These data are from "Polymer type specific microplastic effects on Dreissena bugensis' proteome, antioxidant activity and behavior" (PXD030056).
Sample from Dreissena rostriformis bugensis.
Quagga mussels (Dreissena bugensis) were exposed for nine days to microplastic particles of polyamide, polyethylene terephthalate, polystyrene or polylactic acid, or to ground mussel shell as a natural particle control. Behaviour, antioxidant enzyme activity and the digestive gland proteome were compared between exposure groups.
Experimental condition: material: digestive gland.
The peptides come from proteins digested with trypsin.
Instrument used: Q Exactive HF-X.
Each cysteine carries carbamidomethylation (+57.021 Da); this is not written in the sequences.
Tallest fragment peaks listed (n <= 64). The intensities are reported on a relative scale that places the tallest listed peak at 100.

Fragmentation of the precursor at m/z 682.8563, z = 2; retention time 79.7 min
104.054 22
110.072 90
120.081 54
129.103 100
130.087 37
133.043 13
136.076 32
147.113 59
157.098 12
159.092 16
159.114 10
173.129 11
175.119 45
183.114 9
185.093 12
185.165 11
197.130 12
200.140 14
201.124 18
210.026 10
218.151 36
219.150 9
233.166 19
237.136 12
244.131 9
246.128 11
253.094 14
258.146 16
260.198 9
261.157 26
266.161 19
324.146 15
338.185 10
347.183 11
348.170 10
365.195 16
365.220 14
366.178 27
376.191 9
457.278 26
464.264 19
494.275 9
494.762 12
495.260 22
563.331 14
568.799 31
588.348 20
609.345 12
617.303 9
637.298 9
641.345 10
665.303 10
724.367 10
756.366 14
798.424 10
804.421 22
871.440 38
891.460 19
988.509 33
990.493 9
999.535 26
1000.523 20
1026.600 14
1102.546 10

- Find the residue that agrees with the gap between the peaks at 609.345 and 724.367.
  Taking the difference yields 115.022, in agreement with aspartate (D), residue mass 115.027.

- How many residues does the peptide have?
  Peptide length = 11 residues.

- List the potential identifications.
  LDHKFDLMFAK
Reliability: confident, 99%

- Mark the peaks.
  104.054 Imm-M, 110.072 Imm-H, 120.081 Imm-F, 129.103 y1-H2O, 130.087 y1-NH3, 147.113 y1, 200.140 y2-H2O, 201.124 a2, 218.151 y2, 253.094 internal DH, 266.161 internal HK, 338.185 a3, 348.170 b3-H2O, 365.220 y3, 366.178 b3, 376.191 internal FDL, 494.275 b4, 568.799 y9^2, 609.345 y5, 617.303 y10-H2O^2, 641.345 b5, 724.367 y6, 756.366 b6, 871.440 y7, 999.535 y8

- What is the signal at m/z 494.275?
  m/z 494.275 is assigned as b4, that is, the first 4 residues (LDHK), charge 1+.

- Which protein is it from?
  Tubulin alpha chain (DPMN_057971, A0A9D4HCW2, Dreissena polymorpha), residues 392 to 402; the same sequence is also encoded elsewhere (other genes: 1).

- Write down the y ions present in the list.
  y1, y2, y3, y5, y6, y7, y8 and y9.

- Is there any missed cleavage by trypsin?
  1; cleavage was missed after K4.